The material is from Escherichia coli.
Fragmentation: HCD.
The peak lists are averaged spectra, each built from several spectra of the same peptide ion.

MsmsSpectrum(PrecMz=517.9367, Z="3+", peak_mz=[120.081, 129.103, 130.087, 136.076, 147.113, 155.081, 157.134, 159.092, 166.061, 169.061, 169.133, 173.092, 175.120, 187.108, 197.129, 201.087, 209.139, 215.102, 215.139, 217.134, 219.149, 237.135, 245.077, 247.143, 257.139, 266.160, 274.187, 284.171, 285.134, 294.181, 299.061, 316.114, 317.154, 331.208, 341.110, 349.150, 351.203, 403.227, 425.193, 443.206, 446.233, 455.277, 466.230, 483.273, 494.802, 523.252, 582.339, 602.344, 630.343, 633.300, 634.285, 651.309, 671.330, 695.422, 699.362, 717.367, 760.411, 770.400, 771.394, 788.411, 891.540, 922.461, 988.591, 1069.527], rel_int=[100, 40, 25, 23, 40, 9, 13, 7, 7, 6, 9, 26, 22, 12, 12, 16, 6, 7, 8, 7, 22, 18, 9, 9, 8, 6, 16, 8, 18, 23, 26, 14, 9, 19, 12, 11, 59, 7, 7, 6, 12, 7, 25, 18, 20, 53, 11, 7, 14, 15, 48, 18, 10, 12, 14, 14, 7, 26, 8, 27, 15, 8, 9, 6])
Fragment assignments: 147.113 (y1 +K); 294.181 (y2 +F); 351.203 (y3 +G); 466.230 (y4 +N[Deamidated]); 523.252 (y5 +G); 651.309 (y6 +Q); 922.461 (y9 +SAI); 1069.527 (y10 +F); 247.143 (b2 +VF); 483.273 (b4 +VH); 630.343 (b5 +F); 717.367 (b6 +S); 788.411 (b7 +A); 129.103 (y1-H2O); 130.087 (y1-NH3); 634.285 (y6-NH3); 699.362 (b6-H2O); 770.400 (b7-H2O); 219.149 (a2); 455.277 (a4); 602.344 (a5); 760.411 (a7); 209.139 (int(VH-CO)); 237.135 (int(VH)); 257.139 (int(HF-CO)); 285.134 (int(HF)); 443.206 (int(HFSA)); 120.081 (imm(F)); 771.394 (b7-H2O 13C)
Candidate: VFVHFSAIQGN[Deamidated]GFK
ID confidence: 99%
Modifications: deamidation on N11 | Formula: C74H106N18O19 | Monoisotopic mass: 1550.7882 Da | Matched intensity: 61% | Species: Escherichia coli